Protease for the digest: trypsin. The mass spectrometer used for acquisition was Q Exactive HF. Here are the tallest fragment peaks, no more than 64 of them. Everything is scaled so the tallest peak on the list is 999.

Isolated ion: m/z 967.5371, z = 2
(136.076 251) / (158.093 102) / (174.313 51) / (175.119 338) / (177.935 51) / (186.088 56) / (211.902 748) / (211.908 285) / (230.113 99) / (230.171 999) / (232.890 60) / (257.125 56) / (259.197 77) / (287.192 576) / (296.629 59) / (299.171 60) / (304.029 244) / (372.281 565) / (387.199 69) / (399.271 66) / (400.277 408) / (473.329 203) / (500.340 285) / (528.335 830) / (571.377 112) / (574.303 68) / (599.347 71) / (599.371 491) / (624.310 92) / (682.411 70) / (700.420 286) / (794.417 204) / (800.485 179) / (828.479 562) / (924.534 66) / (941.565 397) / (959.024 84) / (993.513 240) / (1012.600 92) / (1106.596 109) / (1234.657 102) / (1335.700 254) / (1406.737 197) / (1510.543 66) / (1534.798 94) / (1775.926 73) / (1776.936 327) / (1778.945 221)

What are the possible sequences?
(+229.16)-GLQATQLAQGLGYTGAR
Posterior probability: 99%

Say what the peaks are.
136.08 immonium Y
158.09 y1-NH3
175.12 y1
186.09 internal QG
230.11 internal TQ
230.17 intact tag
257.13 internal AQG
259.20 a1
287.19 b1
299.17 internal QGL
372.28 a2
387.20 y4-NH3
400.28 b2
500.34 a3
528.34 b3
571.38 a4
599.37 b4
624.31 y6
682.41 b5-H2O
700.42 b5
794.42 y8
800.49 a6
828.48 b6
924.53 b7-NH3
941.57 b7
959.02 prec-NH3(2+)
993.51 y10
1012.60 b8
1106.60 y11
1234.66 y12
1335.70 y13
1406.74 y14
1534.80 y15

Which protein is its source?
Thiosulfate sulfurtransferase (rhodanese)-like domain containing 1 (Tstd1, E9PY03), residues 103 to 119.

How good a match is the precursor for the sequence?
Using the theoretical m/z of 967.5365, one obtains an error of +0.6 ppm.